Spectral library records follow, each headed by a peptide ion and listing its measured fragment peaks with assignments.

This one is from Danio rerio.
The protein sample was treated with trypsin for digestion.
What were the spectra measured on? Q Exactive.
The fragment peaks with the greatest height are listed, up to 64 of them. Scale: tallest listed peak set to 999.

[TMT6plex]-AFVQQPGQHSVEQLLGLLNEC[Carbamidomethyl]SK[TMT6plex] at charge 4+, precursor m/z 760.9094
833.432 | 999 <b13^2+>
376.276 | 992 <y1>
769.401 | 961 <b12^2+>
463.307 | 798 <y2>
230.170 | 547 <cleaved tag>
804.465 | 531 <b5 13C>
803.461 | 530 <b5>
623.339 | 524 <y3>
1085.590 | 521 <b8>
889.973 | 495 <b14^2+>
655.344 | 455 <b10^2+>
110.072 | 430 <immonium H>
675.410 | 399
866.427 | 391 <y5>
863.404 | 359
448.278 | 336 <b2>
419.946 | 280
114.590 | 245
122.666 | 238
Certainty: 99%

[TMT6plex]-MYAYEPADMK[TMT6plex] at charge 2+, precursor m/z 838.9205
230.170 | 999 <cleaved tag>
507.317 | 387 <y2>
790.434 | 345 <y5>
524.275 | 329 <b2>
361.211 | 328 <b1>
595.311 | 316 <b3>
376.276 | 283 <y1>
559.329 | 280
602.370 | 278
758.375 | 245 <b4>
333.216 | 185 <a1>
887.417 | 177 <b5>
175.156 | 131
284.125 | 104 <internal-PAD>
730.383 | 101 <a4>
1170.536 | 92 <b8>
173.150 | 88
1519.710 | 87
1074.587 | 78
136.076 | 66 <immonium Y>
188.160 | 51
859.421 | 48 <a5>
496.280 | 47 <a2>
567.316 | 45 <a3>
315.260 | 45
343.254 | 42
110.072 | 41
622.344 | 40 <y3>
919.478 | 39 <y6>
186.153 | 36
1082.541 | 33 <y7>
235.109 | 33 <internal-YA>
636.318 | 30
120.081 | 28
175.119 | 27
229.166 | 26
104.854 | 25
Certainty: 99%

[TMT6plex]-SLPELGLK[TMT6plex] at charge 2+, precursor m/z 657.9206
230.171 | 999 <cleaved tag>
317.203 | 918 <b1>
376.276 | 497 <y1>
885.559 | 470 <y6>
430.287 | 398 <b2>
546.382 | 357 <y3>
402.291 | 289 <a2>
1160.720 | 235
1158.716 | 215
289.208 | 203 <a1>
628.386 | 134
173.150 | 124
826.489 | 106 <b6>
788.507 | 105 <y5>
957.592 | 93
447.315 | 91
175.157 | 90
227.103 | 87 <internal-PE>
489.362 | 86 <y2>
998.649 | 79 <y7>
248.182 | 77
348.220 | 73
Certainty: 99%